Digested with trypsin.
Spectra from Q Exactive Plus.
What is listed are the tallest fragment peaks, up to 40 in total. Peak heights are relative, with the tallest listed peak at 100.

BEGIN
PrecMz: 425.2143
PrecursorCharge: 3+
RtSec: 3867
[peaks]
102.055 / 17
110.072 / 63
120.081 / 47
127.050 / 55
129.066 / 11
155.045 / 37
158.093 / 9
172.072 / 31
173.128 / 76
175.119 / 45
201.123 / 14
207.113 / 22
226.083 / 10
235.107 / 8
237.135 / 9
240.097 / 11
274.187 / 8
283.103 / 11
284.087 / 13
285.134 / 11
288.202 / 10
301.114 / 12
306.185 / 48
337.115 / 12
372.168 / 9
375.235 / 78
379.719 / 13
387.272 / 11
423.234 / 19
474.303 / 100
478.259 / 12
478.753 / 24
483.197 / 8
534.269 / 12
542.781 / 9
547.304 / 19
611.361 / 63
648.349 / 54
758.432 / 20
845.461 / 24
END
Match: GNEQSFHVSLR
Match probability: 0.99
Competing matches: none
Elemental formula: C54H84N18O18
Theoretical neutral mass: 1272.6211 Da
Matched intensity: 80%
Cleavages seen: 9 of 10
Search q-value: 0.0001
Ions assigned:
* 102.055 = immonium E
* 110.072 = immonium H
* 120.081 = immonium F
* 155.045 = b2-NH3
* 158.093 = y1-NH3
* 172.072 = b2
* 173.128 = internal SL-CO
* 175.119 = y1
* 201.123 = internal SL
* 207.113 = internal SF-CO
* 235.107 = internal SF
* 237.135 = internal HV
* 283.103 = b3-H2O
* 284.087 = b3-NH3
* 285.134 = internal FH
* 288.202 = y2
* 301.114 = b3
* 306.185 = y5^2+
* 372.168 = internal SFH
* 375.235 = y3
* 379.719 = y6^2+
* 423.234 = y7^2+
* 474.303 = y4
* 478.259 = y8-H2O^2+
* 478.753 = y8-NH3^2+
* 542.781 = y9-H2O^2+
* 611.361 = y5
* 758.432 = y6
* 845.461 = y7